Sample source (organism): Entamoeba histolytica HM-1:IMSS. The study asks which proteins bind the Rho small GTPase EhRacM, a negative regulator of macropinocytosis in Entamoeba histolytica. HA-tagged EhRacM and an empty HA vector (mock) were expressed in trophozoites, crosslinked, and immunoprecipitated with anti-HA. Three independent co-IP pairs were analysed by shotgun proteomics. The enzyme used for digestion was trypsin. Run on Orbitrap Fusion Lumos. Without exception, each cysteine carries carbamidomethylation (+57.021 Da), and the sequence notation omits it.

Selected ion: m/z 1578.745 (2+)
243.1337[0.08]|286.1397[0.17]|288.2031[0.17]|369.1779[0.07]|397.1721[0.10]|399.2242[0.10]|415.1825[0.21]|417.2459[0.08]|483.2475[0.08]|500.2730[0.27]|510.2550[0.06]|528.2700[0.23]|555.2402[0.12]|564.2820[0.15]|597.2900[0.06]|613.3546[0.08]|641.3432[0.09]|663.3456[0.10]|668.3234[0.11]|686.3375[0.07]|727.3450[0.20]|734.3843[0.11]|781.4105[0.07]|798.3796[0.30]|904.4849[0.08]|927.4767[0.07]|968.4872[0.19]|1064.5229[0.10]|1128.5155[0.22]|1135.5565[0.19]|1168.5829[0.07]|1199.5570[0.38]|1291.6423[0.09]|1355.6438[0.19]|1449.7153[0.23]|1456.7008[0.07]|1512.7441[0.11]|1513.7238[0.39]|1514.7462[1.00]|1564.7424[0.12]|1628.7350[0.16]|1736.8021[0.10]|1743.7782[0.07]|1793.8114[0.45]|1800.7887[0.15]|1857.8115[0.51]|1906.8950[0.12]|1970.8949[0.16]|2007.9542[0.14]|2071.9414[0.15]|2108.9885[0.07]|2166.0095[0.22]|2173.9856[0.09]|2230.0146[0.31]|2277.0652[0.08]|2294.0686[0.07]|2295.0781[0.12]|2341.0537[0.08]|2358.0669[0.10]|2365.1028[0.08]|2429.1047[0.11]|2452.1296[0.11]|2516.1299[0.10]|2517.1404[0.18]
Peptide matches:
1) LEDGILSAQGTTLGGDDGTGVACGLAYM(+15.99)ELR (very high, 99%)
Mods: oxidation on M28 | Explained intensity: 80% | Bond coverage: 24 of 30 | Protein: Aminoacyl-histidine dipeptidase, putative (EHI_042170, C4M4H1) | Protein positions: 119-149 | Protein's organism: Entamoeba histolytica | Order not fixed by the main ion series: L1-E2, D3-G4, G10-T11, G20-V21, G24-L25, L30-R31
Peak labels: 243.1337 is b2, 286.1397 is int DGI, 288.2031 is y2, 397.1721 is b4-H2O, 399.2242 is int DGIL, 415.1825 is b4, 417.2459 is y3, 500.2730 is a5, 510.2550 is b5-H2O, 528.2700 is b5, 564.2820 is y4, 663.3456 is y5-CH4SO, 727.3450 is y5, 734.3843 is y6-CH4SO, 781.4105 is b8-H2O, 798.3796 is y6, 904.4849 is y8-CH4SO, 927.4767 is b9, 968.4872 is y8, 1064.5229 is y9-CH4SO, 1128.5155 is y9, 1135.5565 is y10-CH4SO, 1168.5829 is b12-H2O, 1199.5570 is y10, 1291.6423 is y12-CH4SO, 1355.6438 is y12, 1449.7153 is y14-CH4SO, 1456.7008 is y13, 1513.7238 is y14, 1564.7424 is y15-CH4SO, 1628.7350 is y15, 1736.8021 is y17-CH4SO, 1743.7782 is y16, 1793.8114 is y18-CH4SO, 1800.7887 is y17, 1857.8115 is y18, 1906.8950 is y19-CH4SO, 1970.8949 is y19, 2007.9542 is y20-CH4SO, 2071.9414 is y20, 2108.9885 is y21-CH4SO, 2166.0095 is y22-CH4SO, 2230.0146 is y22, 2294.0686 is y23-CH4SO, 2295.0781 is y23-CH4SO+i, 2358.0669 is y23, 2365.1028 is y24-CH4SO, 2429.1047 is y24, 2452.1296 is y25-CH4SO, 2516.1299 is y25, 2517.1404 is y25+i